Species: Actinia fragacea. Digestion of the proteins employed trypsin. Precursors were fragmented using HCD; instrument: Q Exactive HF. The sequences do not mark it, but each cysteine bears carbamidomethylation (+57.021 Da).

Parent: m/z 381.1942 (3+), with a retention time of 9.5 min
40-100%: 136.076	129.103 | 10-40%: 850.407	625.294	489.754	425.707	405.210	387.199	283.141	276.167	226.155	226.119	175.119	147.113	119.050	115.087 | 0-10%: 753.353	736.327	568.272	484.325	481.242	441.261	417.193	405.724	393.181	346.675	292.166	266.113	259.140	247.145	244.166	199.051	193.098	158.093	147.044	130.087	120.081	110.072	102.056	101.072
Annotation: 175.12 y1; 276.17 y2; 405.21 y3; 568.27 y4; 625.29 y5; 753.35 y6; 850.41 y7; 425.71 y7(2+); 489.75 y8(2+); 292.17 b2; 259.14 b4(2+); 158.09 y1-17; 387.20 y3-18; 736.33 y6-17; 417.19 y7-17(2+); 481.24 y8-17(2+); 226.12 int(PQ); 226.16 int(KP); 283.14 int(PQG); 101.07 Imm-Q; 102.06 Imm-E; 136.08 Imm-Y
Proposed sequence: YKPQGYETR
How sure: confident
Monoisotopic mass: 1140.5564 Da; Precursor error: +3.8 ppm; Cleavages seen: 8 of 8; Protein match: Amyloid beta A4 precursor protein-binding family B member 1-interacting protein-like isoform X1 (LOC116299314, A0A6P8I998); Position in protein: 628-636; Neutral mass: 1140.561 Da; Residues the ladder does not order: none